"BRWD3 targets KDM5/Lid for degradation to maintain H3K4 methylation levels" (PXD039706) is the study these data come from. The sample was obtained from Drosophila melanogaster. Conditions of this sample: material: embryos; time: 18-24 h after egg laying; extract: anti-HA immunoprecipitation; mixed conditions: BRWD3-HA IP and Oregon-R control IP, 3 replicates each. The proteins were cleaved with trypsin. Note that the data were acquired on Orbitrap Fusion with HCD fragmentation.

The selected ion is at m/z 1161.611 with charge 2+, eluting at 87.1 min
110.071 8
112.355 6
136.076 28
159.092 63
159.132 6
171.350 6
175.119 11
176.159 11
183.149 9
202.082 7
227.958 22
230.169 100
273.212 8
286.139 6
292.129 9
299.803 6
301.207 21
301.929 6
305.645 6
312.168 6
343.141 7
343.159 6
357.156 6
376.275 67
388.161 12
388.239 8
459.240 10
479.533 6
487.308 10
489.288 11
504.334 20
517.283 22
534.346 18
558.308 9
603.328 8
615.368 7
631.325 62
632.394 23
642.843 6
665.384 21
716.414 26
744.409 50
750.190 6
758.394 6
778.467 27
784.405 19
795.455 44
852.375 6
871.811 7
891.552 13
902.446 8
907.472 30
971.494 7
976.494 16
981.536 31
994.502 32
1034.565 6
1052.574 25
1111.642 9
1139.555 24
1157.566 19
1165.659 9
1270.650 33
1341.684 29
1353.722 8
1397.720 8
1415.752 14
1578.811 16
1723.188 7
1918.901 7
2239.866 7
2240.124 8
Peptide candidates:
1) [TMT6plex]-ASENIYSYLAWYQQK[TMT6plex] [0.99]
Theoretical neutral mass: 2321.2098 Da
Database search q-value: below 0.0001
Neutral mass: 2321.207 Da
Interpreted peaks:
- imm Y, 136.08
- imm W, 159.09
- tag ion, 230.17
- a1, 273.21
- internal YQ, 292.13
- b1, 301.21
- y1, 376.28
- b2, 388.24
- y2-17, 487.31
- a3, 489.29
- y2, 504.33
- b3, 517.28
- a4, 603.33
- y3-17, 615.37
- b4, 631.33
- y3, 632.39
- a5, 716.41
- b5, 744.41
- y4, 795.46
- b6, 907.47
- b7-18, 976.49
- y5, 981.54
- b7, 994.50
- y6, 1052.57
- b8-18, 1139.56
- b8, 1157.57
- y7, 1165.66
- b9, 1270.65
- b10, 1341.68
- y9, 1415.75
- y10, 1578.81